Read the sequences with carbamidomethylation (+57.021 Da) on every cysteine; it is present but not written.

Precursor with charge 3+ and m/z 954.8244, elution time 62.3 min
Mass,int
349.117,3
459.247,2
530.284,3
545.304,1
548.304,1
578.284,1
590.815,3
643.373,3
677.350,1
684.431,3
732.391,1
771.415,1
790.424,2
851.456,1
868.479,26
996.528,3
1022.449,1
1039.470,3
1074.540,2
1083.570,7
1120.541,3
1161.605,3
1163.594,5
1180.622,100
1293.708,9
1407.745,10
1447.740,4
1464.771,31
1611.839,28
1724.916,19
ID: SNM[+15.9949]LETAYLVLFGNLPSQPQLAHFR (99%)
PTMs: oxidation on M3 | Formula: C130H200N34O37S | Theoretical neutral mass: 2861.4534 Da | Bond coverage: 14 of 24 | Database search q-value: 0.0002 | Protein match: Citrate synthase (PPAR00522_LOCUS16963, A0A7S0VEM7) | Measured neutral mass: 2861.451 Da | Order taken from the database: S1-M3, L4-L9, P19-Q20, H23-R25
Ions assigned: {"y3+": 459.247, "y4+": 530.284, "y5+": 643.373, "y7+": 868.479, "y8+": 996.528, "y9+": 1083.570, "y10+": 1180.622, "y10++": 590.815, "y11+": 1293.708, "y12+": 1407.745, "y13+": 1464.771, "y14+": 1611.839, "y15+": 1724.916, "b3+": 349.117, "b9+": 1039.470, "y7-NH3+": 851.456, "y10-NH3+": 1163.594, "y13-NH3+": 1447.740, "b9-NH3+": 1022.449, "b10-CH4SO+": 1074.540, "b10-H2O+": 1120.541}

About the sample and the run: The sample under study is from Polytomella sp. SAG 198.80. Sample details: strain: SAG 198.80; material: cells; medium: HBP medium with butyrate (1 gC/L); time: exponential growth phase. For digestion, trypsin was used. The mass spectrometer was Q Exactive HF.